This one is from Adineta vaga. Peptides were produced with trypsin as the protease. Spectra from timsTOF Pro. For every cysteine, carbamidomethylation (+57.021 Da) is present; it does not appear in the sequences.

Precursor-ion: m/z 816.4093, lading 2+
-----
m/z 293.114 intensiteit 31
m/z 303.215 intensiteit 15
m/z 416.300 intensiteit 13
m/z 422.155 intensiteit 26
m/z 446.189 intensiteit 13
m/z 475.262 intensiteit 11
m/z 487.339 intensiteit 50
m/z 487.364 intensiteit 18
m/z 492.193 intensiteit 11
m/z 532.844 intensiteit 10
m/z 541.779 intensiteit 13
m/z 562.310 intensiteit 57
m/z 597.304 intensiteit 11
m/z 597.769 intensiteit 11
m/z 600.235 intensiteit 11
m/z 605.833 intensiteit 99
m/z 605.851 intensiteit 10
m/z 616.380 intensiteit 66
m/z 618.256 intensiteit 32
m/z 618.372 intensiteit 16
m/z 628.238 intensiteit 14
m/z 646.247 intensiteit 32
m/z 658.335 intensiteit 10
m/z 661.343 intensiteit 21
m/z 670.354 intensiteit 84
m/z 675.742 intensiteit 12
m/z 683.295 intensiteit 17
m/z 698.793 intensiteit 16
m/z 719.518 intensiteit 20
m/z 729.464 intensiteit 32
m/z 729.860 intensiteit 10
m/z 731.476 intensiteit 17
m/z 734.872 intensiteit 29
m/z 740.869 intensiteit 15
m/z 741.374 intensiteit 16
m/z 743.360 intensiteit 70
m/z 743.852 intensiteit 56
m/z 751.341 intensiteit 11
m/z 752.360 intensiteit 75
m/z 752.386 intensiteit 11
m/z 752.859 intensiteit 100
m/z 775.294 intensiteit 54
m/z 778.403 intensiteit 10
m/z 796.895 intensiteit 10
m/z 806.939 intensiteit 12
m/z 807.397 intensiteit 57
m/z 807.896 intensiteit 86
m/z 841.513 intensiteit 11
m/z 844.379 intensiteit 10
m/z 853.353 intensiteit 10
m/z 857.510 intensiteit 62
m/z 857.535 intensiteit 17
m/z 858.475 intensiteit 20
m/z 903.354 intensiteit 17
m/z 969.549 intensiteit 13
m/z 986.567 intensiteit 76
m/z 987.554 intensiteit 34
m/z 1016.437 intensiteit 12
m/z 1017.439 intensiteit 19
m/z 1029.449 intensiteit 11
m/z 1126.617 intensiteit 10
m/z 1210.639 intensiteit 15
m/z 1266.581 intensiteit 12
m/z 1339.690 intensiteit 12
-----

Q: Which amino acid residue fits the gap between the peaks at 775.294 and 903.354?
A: With a residue mass of 128.059, glutamine (Q) matches the gap of 128.060.

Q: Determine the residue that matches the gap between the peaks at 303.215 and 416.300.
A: The residue mass of leucine or isoleucine (L/I) is 113.084, which matches the gap of 113.085.

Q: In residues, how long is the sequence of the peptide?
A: Residues: 13.

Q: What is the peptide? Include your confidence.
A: YEESHEQIEALRK
Match probability: 99%

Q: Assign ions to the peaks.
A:
b2	293.114
y2	303.215
y3	416.300
b3	422.155
y4	487.339
y9^2	562.310
y10^2	605.833
y5	616.380
a5	618.256
b5-18	628.238
b5	646.247
y11-18^2	661.343
y11^2	670.354
y6	729.464
y12^2	734.872
b12^2	743.360
b6	775.294
precursor-18^2	807.397
precursor-17^2	807.896
y7	857.510
b7	903.354
y8-17	969.549
y8	986.567
b8	1016.437
y11	1339.690

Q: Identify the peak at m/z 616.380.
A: m/z 616.380 corresponds to y5, i.e. the last 5 residues (EALRK), charge 1+.

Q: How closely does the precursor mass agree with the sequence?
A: Theory gives m/z 816.4048; the error is then +5.5 ppm.

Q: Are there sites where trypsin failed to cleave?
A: 1; cleavage was missed after R12.

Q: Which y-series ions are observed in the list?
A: y2, y3, y4, y5, y6, y7, y8, y9, y10, y11 and y12.